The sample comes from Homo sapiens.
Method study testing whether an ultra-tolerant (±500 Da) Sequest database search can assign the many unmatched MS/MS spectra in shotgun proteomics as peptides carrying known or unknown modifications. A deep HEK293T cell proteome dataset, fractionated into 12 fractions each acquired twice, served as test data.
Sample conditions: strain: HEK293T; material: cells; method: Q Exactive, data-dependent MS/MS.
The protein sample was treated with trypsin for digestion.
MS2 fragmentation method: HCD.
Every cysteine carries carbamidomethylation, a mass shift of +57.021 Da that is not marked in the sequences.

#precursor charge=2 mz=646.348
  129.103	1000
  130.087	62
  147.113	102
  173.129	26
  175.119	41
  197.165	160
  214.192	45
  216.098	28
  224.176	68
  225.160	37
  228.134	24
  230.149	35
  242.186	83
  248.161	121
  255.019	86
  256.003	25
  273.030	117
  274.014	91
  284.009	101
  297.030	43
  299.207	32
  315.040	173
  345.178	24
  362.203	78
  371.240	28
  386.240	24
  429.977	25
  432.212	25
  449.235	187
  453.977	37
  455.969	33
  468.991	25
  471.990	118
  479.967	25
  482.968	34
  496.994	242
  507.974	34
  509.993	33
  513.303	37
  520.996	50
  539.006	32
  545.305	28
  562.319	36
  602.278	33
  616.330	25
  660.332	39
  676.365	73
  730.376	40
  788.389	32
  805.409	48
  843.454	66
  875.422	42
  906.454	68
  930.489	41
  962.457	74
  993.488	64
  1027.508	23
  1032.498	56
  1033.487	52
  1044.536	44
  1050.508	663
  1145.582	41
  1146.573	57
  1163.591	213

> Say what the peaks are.
m/z 129.103: y(1)-18
m/z 130.087: y(1)-17
m/z 147.113: y(1)
m/z 214.192: a(2)
m/z 216.098: int NT
m/z 224.176: b(2)-18
m/z 225.160: b(2)-17
m/z 228.134: int NI
m/z 230.149: y(2)-18
m/z 242.186: b(2)
m/z 248.161: y(2)
m/z 299.207: b(3)
m/z 345.178: y(3)-17
m/z 362.203: y(3)
m/z 386.240: b(4)
m/z 432.212: y(4)-17
m/z 449.235: y(4)
m/z 562.319: y(5)
m/z 616.330: b(6)
m/z 676.365: y(6)
m/z 730.376: b(7)
m/z 805.409: y(7)
m/z 843.454: b(8)
m/z 906.454: y(8)
m/z 930.489: b(9)
m/z 993.488: y(9)
m/z 1027.508: b(10)-17
m/z 1032.498: y(10)-18
m/z 1033.487: y(10)-17
m/z 1044.536: b(10)
m/z 1050.508: y(10)
m/z 1145.582: b(11)
m/z 1146.573: y(11)-17
m/z 1163.591: y(11)

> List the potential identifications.
KIGSTENISNTK (99%)

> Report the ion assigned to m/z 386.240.
At m/z 386.240: b(4), corresponding to the first 4 residues (KIGS), charge 1+.

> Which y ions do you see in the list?
y1, y2, y3, y4, y5, y6, y7, y8, y9, y10 and y11.